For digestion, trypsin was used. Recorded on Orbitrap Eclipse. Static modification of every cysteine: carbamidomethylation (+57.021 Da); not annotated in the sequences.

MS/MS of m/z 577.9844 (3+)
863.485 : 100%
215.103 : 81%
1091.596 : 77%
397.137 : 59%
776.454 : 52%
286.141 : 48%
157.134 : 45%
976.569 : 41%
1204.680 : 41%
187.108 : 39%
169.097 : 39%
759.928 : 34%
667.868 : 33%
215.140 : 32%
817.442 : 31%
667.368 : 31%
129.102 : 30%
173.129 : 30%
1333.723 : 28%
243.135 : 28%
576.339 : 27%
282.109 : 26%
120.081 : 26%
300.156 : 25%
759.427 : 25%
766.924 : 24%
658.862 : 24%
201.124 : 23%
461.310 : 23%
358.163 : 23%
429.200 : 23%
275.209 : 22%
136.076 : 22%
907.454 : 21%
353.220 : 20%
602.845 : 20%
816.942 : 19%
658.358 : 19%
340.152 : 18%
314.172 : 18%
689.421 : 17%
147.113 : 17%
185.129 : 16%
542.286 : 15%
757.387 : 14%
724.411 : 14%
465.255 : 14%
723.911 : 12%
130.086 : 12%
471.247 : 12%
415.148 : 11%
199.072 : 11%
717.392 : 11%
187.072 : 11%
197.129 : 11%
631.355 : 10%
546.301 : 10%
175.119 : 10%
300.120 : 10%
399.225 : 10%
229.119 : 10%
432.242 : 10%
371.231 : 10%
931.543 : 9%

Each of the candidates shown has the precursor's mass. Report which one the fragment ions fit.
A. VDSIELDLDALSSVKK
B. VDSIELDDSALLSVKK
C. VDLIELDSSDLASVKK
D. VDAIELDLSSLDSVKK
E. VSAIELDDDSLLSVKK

D

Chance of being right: 99%
Peak identities: y1-H2O+ at 129.10, y1-NH3+ at 130.09, y1+ at 147.11, internal-AI-CO at 157.13, internal-LS-CO at 173.13, internal-AI at 185.13, internal-DA at 187.07, a2+ at 187.11, internal-LS at 201.12, b2+ at 215.10, internal-IE-CO at 215.14, internal-LD at 229.12, internal-IE at 243.14, y2+ at 275.21, b3+ at 286.14, internal-DAI at 300.16, internal-AIE at 314.17, internal-ELD-H2O at 340.15, internal-ELD at 358.16, a4+ at 371.23, b4+ at 399.23, internal-DAIE at 429.20, y8++ at 432.24, y4+ at 461.31, internal-IELD at 471.25, y10++ at 546.30, y5+ at 576.34, y11++ at 602.85, y12-H2O++ at 658.36, y12-H2O++ 13C at 658.86, y12++ at 667.37, y12++ 13C at 667.87, y6+ at 689.42, y13++ at 723.91, y13++ 13C at 724.41, y14++ at 759.43, y14++ 13C at 759.93, y7+ at 776.45, y15++ at 816.94, y15++ 13C at 817.44, y8+ at 863.49, y9+ at 976.57, y10+ at 1091.60, y11+ at 1204.68, y12+ at 1333.72